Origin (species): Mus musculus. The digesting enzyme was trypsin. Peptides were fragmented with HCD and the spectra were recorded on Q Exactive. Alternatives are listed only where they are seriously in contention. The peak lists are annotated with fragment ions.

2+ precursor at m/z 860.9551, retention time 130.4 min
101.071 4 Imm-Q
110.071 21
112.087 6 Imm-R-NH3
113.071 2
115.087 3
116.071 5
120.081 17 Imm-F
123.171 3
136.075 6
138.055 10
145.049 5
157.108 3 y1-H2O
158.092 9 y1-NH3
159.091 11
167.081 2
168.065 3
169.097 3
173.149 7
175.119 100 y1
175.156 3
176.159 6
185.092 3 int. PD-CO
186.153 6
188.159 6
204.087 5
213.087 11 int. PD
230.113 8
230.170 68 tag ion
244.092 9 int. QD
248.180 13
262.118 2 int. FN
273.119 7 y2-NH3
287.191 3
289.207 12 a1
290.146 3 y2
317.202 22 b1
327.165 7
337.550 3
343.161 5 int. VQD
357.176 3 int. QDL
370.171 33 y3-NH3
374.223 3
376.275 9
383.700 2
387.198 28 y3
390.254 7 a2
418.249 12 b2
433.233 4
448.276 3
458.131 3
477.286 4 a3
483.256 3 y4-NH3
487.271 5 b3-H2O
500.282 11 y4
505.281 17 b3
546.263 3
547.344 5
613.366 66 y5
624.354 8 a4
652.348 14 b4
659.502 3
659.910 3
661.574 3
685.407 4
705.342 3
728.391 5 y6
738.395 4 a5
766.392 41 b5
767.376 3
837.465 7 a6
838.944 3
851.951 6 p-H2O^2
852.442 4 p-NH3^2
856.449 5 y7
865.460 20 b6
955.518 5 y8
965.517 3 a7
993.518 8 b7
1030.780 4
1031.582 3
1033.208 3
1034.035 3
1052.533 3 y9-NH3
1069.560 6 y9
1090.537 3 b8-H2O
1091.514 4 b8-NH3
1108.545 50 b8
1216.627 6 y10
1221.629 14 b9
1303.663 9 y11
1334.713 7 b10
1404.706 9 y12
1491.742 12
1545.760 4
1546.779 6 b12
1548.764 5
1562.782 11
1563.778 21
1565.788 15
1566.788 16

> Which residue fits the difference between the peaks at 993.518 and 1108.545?
Gap of 115.027 observed, consistent with residue mass 115.027 for aspartate (D).

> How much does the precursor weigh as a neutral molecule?
The value is 1719.896 Da, the product of (m/z − 1.00728) and 2.

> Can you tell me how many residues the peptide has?
Number of residues: 13.

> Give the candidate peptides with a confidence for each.
- (+229.16)-STSFNVQDLLPDR | very high

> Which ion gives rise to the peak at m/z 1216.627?
Assignment for m/z 1216.627: y10, i.e. the last 10 residues (FNVQDLLPDR), charge 1+.

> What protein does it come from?
Myosin light chain kinase, smooth muscle (Mylk, Q6PDN3), residues 1408 to 1420.

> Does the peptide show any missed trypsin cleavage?
None present.

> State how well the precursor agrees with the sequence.
The error is -2.2 ppm, given a calculated m/z of 860.9570.